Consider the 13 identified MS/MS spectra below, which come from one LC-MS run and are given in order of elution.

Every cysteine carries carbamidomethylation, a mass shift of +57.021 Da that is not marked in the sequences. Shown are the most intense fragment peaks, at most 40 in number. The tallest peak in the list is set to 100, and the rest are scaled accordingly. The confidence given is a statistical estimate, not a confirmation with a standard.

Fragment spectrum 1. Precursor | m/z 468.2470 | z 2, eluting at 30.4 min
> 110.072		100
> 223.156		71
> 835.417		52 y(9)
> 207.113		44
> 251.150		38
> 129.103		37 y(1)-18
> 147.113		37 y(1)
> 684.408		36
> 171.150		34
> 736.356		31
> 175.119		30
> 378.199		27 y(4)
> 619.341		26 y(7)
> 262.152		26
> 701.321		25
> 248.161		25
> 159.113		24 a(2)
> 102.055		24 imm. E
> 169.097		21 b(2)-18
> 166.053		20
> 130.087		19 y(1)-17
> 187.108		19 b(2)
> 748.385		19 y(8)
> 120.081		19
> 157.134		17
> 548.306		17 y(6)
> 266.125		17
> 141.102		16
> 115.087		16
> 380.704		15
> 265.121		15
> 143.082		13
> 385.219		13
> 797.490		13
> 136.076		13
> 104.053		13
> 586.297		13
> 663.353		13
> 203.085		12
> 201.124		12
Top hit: VSEAGISSGK as its M+1 isotope (0.99)
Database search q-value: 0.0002; Species: Gallus gallus; Neutral mass: 934.479 Da (M+1 peak)

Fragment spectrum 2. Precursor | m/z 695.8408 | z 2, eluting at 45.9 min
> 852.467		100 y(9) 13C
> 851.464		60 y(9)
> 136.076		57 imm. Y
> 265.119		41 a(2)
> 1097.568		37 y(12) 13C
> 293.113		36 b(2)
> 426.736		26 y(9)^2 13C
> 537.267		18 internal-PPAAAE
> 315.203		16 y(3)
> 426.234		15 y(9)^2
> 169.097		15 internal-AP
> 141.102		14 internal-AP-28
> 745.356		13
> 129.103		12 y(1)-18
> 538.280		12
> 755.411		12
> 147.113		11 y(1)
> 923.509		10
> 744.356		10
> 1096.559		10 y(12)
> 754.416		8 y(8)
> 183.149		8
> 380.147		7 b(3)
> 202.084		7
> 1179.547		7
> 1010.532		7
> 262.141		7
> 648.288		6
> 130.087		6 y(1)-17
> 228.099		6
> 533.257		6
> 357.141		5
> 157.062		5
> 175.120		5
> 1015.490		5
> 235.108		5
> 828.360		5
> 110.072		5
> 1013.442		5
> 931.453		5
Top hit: YESSAPPAAAEPAK as its M+2 isotope (0.90)
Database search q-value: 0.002; Species: Gallus gallus; Neutral mass: 1389.667 Da (M+2 peak)

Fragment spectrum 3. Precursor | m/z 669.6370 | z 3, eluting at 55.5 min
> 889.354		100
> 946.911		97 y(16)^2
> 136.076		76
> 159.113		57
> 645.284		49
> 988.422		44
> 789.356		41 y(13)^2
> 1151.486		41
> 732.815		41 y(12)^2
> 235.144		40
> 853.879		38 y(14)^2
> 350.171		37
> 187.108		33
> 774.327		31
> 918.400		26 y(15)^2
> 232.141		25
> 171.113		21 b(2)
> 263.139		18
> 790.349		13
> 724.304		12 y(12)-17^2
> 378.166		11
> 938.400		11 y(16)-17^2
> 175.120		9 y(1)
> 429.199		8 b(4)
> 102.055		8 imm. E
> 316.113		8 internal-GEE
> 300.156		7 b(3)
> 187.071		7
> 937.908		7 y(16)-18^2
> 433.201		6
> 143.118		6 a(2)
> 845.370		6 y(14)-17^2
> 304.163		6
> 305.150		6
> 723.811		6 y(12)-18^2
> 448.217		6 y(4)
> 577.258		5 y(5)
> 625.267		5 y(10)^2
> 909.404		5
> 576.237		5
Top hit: LGEELQSEREEEEEGSR as its M+1 isotope (0.99)
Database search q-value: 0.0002; Species: Gallus gallus; Neutral mass: 2005.889 Da (M+1 peak)

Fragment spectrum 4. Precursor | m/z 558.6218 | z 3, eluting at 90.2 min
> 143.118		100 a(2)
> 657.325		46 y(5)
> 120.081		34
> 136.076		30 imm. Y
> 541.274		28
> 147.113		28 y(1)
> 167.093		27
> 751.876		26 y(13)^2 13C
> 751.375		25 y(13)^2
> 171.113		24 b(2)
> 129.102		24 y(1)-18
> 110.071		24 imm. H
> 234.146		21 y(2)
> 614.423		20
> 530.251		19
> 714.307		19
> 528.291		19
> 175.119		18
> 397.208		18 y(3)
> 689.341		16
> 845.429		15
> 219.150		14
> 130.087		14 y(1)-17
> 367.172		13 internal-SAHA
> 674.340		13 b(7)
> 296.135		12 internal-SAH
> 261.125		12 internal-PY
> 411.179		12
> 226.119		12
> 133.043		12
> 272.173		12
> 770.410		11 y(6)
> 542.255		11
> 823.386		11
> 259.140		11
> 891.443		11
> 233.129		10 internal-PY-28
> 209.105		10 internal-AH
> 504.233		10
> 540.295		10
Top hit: GLSAHAHVELPYYSK as its M+2 isotope (0.99)
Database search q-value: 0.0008; Species: Gallus gallus; Neutral mass: 1672.844 Da (M+2 peak)

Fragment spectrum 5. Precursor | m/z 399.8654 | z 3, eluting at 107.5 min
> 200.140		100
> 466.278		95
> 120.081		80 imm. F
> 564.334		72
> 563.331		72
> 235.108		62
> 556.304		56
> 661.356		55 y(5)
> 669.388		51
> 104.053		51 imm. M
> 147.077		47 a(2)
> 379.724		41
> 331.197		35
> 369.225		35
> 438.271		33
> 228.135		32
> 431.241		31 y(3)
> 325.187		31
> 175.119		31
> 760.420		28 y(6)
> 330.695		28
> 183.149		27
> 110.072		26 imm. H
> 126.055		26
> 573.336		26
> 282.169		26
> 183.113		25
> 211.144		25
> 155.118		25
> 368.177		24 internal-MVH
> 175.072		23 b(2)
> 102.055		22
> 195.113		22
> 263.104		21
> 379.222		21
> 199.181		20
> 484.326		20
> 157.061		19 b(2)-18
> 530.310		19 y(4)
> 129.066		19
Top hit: SSDFVMVHFK as its M+1 isotope (0.85)
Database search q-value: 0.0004; Species: Gallus gallus; Neutral mass: 1196.574 Da (M+1 peak)

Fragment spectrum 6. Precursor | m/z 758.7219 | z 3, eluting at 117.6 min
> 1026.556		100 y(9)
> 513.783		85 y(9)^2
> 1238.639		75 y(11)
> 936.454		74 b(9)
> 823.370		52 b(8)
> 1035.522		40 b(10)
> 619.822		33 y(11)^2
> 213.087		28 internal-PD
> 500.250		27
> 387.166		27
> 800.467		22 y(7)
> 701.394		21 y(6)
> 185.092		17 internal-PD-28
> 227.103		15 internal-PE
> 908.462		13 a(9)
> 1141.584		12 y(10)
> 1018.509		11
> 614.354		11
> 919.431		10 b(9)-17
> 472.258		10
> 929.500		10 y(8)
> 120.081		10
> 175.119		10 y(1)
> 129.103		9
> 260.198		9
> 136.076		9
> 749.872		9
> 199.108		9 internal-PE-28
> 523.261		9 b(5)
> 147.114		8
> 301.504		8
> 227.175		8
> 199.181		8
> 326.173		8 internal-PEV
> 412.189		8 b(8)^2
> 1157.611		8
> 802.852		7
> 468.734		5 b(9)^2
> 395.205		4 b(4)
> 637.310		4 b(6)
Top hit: SGHLQNGELVPDPEVNEAIVR as its M+1 isotope (0.99)
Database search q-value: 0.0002; Species: Gallus gallus; Neutral mass: 2273.144 Da (M+1 peak)

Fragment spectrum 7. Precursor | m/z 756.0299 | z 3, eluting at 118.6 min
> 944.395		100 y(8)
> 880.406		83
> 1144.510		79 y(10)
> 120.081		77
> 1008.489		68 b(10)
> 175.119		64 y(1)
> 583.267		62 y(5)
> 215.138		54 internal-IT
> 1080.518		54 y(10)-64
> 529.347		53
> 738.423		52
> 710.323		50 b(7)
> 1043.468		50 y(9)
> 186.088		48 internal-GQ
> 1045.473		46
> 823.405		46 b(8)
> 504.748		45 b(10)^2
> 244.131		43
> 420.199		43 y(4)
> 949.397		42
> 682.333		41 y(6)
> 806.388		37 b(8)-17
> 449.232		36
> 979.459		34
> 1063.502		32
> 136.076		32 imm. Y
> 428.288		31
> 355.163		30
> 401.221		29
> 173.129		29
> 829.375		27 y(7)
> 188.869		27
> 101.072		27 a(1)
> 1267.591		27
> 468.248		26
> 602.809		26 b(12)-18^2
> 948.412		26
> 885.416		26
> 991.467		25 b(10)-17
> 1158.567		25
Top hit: QQHGSTAIGQITVDM(ox)VYGGMR as its M+1 isotope (0.99)
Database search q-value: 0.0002; Species: Gallus gallus; Neutral mass: 2265.068 Da (M+1 peak)

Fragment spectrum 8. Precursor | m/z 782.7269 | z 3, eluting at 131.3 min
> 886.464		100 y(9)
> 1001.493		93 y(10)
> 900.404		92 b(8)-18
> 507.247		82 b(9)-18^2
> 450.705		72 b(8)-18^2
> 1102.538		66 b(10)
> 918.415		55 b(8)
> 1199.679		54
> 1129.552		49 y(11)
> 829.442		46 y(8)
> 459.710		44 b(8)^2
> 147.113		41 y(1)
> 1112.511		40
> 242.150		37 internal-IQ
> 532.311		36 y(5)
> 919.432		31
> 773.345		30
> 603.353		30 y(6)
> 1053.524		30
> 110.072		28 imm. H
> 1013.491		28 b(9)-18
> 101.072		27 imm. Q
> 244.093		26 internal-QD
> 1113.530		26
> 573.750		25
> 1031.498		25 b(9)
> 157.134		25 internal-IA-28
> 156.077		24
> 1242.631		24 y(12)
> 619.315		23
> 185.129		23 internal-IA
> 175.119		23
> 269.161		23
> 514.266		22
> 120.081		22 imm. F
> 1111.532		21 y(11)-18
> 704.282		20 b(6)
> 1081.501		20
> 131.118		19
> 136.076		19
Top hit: HFCATSLTIAIQDGPEAGQTVK as its M+2 isotope (0.99)
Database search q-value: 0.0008; Species: Gallus gallus; Neutral mass: 2345.159 Da (M+2 peak)

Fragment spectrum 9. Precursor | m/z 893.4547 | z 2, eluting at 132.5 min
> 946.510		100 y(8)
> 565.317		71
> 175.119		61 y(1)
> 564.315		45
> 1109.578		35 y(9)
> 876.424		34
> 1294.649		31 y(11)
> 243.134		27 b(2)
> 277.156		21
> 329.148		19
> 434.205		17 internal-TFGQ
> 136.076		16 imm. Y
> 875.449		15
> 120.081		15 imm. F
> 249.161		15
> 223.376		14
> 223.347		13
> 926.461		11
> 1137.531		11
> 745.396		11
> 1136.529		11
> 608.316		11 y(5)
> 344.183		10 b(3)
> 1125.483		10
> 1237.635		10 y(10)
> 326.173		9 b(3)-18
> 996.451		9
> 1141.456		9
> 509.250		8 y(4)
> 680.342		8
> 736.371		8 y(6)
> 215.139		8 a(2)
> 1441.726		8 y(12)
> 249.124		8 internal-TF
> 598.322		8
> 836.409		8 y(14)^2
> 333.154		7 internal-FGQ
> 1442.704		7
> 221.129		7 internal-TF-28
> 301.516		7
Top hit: IETFGQYPLQVNGYR as its M+1 isotope (0.99)
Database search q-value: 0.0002; Species: Gallus gallus; Neutral mass: 1784.895 Da (M+1 peak)

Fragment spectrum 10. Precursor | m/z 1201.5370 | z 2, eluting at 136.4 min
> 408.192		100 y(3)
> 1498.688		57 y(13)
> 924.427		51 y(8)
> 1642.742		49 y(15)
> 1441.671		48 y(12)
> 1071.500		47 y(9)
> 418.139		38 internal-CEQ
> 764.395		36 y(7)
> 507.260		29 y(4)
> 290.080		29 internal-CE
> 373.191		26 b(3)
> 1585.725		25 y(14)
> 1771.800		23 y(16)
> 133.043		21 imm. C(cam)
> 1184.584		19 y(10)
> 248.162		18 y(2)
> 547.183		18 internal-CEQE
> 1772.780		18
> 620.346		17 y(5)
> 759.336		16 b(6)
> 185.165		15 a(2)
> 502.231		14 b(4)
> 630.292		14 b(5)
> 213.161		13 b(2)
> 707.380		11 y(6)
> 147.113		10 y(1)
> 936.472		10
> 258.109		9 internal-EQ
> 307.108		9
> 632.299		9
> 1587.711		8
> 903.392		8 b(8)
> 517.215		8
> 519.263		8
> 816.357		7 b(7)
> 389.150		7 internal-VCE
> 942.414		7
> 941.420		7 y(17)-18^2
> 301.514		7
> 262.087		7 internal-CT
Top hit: IVCEQEGSGPCLFCGSLVCTK as its M+1 isotope (0.99)
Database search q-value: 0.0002; Species: Gallus gallus; Neutral mass: 2401.059 Da (M+1 peak)

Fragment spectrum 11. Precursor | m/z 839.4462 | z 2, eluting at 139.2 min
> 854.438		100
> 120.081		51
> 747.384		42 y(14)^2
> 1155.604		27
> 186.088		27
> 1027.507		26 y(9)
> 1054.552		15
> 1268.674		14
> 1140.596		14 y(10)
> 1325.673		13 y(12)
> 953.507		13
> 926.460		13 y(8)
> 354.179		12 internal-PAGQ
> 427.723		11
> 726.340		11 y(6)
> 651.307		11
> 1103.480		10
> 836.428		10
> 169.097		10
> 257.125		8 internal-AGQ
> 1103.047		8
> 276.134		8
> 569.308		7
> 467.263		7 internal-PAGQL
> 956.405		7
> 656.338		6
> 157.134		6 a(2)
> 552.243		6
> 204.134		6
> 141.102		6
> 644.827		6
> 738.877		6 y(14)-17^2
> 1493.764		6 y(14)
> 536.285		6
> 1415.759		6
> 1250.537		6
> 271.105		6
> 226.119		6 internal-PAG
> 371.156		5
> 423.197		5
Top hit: ALPAGQLTSLTEYASR (0.90)
Mass error: +2.7 ppm; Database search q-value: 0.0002; Neutral mass: 1676.878 Da; Termini: one end was not made by the enzyme

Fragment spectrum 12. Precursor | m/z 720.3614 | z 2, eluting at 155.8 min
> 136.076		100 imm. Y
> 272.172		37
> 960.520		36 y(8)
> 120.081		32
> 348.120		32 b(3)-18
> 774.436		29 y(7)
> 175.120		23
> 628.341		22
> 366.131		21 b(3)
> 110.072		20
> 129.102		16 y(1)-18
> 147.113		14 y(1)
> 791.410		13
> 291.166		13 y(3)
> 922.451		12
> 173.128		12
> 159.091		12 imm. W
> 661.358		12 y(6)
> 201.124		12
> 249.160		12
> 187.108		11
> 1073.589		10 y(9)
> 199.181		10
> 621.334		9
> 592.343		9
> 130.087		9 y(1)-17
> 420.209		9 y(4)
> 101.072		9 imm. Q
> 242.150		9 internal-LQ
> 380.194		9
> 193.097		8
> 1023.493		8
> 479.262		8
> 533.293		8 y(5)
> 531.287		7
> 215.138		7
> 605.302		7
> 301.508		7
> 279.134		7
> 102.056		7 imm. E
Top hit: DSYLWLQLEGSK as its M+1 isotope (0.90)
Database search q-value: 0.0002; Species: Gallus gallus; Neutral mass: 1438.708 Da (M+1 peak)

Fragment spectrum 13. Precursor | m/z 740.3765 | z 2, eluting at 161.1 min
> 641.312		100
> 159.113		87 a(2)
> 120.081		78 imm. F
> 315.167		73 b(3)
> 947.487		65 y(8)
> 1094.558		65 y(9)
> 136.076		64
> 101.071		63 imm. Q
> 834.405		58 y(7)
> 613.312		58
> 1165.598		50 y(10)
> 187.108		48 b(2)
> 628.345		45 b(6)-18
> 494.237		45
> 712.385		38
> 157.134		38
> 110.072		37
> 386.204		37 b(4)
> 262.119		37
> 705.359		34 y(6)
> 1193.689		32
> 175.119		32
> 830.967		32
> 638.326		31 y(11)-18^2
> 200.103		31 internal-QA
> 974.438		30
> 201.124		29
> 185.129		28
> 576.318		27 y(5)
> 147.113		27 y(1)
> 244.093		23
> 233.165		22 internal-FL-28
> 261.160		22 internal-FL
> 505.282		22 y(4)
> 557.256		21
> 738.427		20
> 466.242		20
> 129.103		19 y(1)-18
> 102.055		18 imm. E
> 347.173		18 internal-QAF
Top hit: SVQAFLEEANLMK (0.99)
Mass error: -3.7 ppm; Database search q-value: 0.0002; Neutral mass: 1478.738 Da; Termini: one end was not made by the enzyme

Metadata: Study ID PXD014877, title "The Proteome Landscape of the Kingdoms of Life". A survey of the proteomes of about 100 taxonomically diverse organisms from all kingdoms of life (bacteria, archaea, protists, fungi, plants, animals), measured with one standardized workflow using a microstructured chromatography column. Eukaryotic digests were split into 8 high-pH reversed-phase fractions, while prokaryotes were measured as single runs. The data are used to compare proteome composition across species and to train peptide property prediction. Sample conditions: organism: Gallus gallus; fraction: high-pH fraction 7. Cleavage enzyme: trypsin. MS/MS on Q Exactive, fragmentation by HCD.